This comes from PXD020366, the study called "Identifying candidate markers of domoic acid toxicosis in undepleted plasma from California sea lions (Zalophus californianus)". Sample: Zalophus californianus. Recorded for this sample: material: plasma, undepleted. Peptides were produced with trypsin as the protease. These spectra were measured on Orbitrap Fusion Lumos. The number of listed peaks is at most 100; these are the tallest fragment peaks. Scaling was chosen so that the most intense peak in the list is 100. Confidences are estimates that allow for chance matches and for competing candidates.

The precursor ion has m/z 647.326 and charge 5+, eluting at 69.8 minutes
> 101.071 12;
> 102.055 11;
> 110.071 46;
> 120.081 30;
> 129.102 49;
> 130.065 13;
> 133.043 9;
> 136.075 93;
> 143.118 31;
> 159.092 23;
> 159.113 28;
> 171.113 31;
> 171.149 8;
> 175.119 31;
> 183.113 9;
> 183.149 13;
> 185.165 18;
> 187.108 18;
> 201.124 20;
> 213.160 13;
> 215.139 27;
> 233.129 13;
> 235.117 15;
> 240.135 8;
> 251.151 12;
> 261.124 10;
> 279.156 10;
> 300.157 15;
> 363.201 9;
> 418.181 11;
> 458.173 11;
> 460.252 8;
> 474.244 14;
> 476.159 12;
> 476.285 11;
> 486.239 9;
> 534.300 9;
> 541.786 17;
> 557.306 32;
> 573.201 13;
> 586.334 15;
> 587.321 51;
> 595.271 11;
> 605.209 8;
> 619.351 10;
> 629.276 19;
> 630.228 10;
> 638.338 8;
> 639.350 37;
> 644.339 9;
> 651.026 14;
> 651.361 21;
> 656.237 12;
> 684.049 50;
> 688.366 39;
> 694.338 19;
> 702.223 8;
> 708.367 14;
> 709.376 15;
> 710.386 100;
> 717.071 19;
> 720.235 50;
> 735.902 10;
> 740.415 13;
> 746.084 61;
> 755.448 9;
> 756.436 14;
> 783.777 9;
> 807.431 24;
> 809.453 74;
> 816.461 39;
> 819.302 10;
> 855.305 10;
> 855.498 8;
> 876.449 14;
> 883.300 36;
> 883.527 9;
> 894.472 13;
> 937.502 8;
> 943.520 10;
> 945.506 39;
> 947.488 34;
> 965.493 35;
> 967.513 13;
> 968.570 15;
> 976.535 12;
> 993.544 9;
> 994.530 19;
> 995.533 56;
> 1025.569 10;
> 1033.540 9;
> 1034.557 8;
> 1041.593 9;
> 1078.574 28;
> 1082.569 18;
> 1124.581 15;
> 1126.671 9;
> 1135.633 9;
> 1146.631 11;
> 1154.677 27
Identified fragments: 102.055 is imm. E, 110.071 is imm. H, 133.043 is imm. C(cam), 136.075 is imm. Y, 175.119 is y1, 458.173 is int(PC(cam)AE), 541.786 is y9^2+, 573.201 is int(PC(cam)AED), 587.321 is y5, 605.209 is b5, 639.350 is y11-NH3^2+, 651.026 is y16^3+, 651.361 is y16^3+ iso1, 656.237 is b6-CH4SO, 684.049 is y17^3+, 688.366 is y6, 702.223 is b6-H2O, 717.071 is y18^3+, 720.235 is b6, 746.084 is y19^3+, 783.777 is y20^3+, 816.461 is y7, 819.302 is b7-CH4SO, 855.305 is a7, 883.300 is b7, 945.506 is y8, 967.513 is y16-NH3^2+, 1025.569 is y17^2+, 1082.569 is y9
Possible identities: {"M(ox)PC(cam)AEDYLSVVLNRLC(cam)VLHEKTPVSER with an M+1 precursor": "95%"}
Formula: C138H227N39O44S3; Monoisotopic mass: 3230.5886 Da; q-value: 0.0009; From protein: Albumin (ALB, A0A6J2DJK1); Location: 470-496; Organism: Zalophus californianus; Observed mass: 3231.594 Da (M+1 peak)